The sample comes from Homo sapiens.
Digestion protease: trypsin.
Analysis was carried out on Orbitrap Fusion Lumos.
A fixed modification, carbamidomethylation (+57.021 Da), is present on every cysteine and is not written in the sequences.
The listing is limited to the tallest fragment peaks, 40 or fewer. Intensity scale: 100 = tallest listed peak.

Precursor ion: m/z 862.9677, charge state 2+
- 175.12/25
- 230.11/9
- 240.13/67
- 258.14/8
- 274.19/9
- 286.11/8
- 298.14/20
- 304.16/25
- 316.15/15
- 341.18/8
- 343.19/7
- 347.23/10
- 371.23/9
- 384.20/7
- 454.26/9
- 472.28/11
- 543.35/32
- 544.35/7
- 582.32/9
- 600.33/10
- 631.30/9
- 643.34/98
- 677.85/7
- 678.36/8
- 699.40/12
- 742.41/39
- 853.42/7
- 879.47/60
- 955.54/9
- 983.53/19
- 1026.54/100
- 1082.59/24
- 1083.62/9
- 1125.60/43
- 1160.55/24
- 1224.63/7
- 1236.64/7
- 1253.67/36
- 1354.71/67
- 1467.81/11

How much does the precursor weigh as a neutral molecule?
A neutral mass of 1723.921 Da follows from (m/z − 1.00728) × 2.

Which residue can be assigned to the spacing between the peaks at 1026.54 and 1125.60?
The spacing of 99.06 matches valine (V), whose residue mass is 99.07.

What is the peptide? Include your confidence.
ASVITQVFHVPLEER 0.99

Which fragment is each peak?
| m/z | ion |
|---|---|
| 175.12 | y1 |
| 230.11 | int TQ |
| 240.13 | b3-H2O |
| 258.14 | b3 |
| 304.16 | y2 |
| 343.19 | int ITQ |
| 371.23 | b4 |
| 384.20 | int VFH |
| 454.26 | b5-H2O |
| 472.28 | b5 |
| 582.32 | b6-H2O |
| 600.33 | b6 |
| 643.34 | y5 |
| 699.40 | b7 |
| 742.41 | y6 |
| 879.47 | y7 |
| 983.53 | b9 |
| 1026.54 | y8 |
| 1082.59 | b10 |
| 1125.60 | y9 |
| 1236.64 | y10-NH3 |
| 1253.67 | y10 |
| 1354.71 | y11 |
| 1467.81 | y12 |

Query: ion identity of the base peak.
That peak, m/z 1026.54, is y8: the last 8 residues (FHVPLEER), charge 1+.

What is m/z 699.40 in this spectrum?
At m/z 699.40 the ion is b7, which denotes the first 7 residues (ASVITQV), charge 1+.